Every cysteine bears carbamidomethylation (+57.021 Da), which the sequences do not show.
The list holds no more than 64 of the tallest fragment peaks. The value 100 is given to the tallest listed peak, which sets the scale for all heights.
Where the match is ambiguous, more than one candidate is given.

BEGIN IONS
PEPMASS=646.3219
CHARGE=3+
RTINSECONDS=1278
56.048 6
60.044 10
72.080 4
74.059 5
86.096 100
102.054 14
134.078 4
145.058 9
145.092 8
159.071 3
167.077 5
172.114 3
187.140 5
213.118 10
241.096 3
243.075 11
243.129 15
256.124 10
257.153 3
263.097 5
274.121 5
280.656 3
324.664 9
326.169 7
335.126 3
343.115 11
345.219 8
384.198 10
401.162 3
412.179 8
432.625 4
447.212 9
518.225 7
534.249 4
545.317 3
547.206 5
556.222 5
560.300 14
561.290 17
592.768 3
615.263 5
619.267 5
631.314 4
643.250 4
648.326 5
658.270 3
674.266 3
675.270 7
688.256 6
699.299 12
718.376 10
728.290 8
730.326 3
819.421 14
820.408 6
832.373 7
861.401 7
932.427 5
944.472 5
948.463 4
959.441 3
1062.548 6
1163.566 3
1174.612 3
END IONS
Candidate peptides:
  SGN[Deamidated]GLDFALIETASTNGIR 40%
  anything else 60%
What each peak is:
60.04 → a1
74.06 → imm T
86.10 → imm L/I
102.05 → imm E
145.06 → b2
280.66 → y5²⁺
345.22 → y3
401.16 → N[Deamidated]GLD internal
412.18 → b5-H2O
560.30 → y5
674.27 → b7-H2O
718.38 → y7
819.42 → y8
948.46 → y9
1174.61 → y11

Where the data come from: Organism of origin: Saprospira sp. CCB-QB6. Sample conditions: strain: CCB-QB6; material: culture supernatant (secreted proteins); medium: low-nutrient; time: 9 h. Digest: trypsin. The peptide ions were fragmented by CID; the mass spectrometer was 6550 iFunnel Q-TOF LC/MS.